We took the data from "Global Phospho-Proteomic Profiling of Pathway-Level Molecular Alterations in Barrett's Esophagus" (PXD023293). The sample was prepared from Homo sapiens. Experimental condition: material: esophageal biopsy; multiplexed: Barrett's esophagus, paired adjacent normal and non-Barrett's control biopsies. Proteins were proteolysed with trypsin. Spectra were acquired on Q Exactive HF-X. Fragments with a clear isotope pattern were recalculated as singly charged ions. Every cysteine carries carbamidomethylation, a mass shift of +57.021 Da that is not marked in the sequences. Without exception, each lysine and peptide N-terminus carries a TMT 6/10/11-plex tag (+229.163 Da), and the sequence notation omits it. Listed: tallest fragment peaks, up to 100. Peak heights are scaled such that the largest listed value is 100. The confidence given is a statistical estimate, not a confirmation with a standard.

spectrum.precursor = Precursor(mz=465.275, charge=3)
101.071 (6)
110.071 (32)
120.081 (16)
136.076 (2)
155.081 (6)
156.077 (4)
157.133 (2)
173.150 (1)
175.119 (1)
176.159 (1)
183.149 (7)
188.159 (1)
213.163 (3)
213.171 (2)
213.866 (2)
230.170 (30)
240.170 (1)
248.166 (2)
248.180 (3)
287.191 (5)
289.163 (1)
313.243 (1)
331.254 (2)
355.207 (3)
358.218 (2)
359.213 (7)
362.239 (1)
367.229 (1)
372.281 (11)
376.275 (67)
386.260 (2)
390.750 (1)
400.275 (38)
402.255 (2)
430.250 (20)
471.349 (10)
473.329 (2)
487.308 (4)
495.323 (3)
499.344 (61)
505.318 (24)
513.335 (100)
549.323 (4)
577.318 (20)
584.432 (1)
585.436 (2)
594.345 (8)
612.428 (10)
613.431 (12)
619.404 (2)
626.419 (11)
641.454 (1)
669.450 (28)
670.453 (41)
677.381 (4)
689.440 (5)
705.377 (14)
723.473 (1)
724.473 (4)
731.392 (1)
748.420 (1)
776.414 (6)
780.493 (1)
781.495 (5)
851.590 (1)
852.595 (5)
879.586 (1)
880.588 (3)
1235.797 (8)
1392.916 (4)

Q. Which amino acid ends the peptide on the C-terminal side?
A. The residue is lysine (K).

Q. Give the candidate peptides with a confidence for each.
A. EAFQALEK
ID confidence: secure
Alternative assignments: none

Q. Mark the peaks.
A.
ion	m/z
y(1)	376.275
y(2)	505.318
y(4)	689.440
b(1)	359.213
b(2)	430.250
b(3)	577.318
b(4)	705.377
b(5)	776.414
y(2)-H2O	487.308
a(2)	402.255
a(3)	549.323
a(4)	677.381
a(5)	748.420
immonium Q	101.071
immonium F	120.081
tag ion	230.170